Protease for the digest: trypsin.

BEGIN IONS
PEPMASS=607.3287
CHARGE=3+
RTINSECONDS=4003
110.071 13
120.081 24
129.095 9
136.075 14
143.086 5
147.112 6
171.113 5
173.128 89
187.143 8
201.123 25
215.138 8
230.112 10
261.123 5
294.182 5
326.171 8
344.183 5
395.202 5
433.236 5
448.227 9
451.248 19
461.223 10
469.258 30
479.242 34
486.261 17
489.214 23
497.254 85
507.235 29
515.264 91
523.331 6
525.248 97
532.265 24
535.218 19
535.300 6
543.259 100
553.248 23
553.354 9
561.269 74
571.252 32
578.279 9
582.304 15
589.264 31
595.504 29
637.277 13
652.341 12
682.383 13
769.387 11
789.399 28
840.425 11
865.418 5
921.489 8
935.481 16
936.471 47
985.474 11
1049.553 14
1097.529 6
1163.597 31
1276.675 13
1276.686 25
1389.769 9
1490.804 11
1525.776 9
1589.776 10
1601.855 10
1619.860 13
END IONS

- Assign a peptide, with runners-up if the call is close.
  SIETIINIFHQYSVR
Confidence in the match: 0.99

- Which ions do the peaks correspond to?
  173.128 a2; 936.471 y7; 1163.597 y9; 789.399 y6; 201.123 b2; 120.081 Imm-F; 582.304 y9 2+; 1049.553 y8; 136.075 Imm-Y; 1276.675 y10; 110.071 Imm-H; 1619.860 y13; 652.341 y5; 1490.804 y12; 1601.855 y13-H2O; 1389.769 y11; 326.171 int IET-H2O; 344.183 int IET; 395.202 y6 2+

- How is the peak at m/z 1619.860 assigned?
  m/z: 1619.860 | Ion: y13 | Description: the last 13 residues (ETIINIFHQYSVR), charge 1+

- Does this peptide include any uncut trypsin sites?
  Zero missed sites.

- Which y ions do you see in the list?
  y5, y6, y7, y8, y9, y10, y11, y12 and y13.

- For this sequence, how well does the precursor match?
  m/z (calc) = 607.3282; error = +0.8 ppm.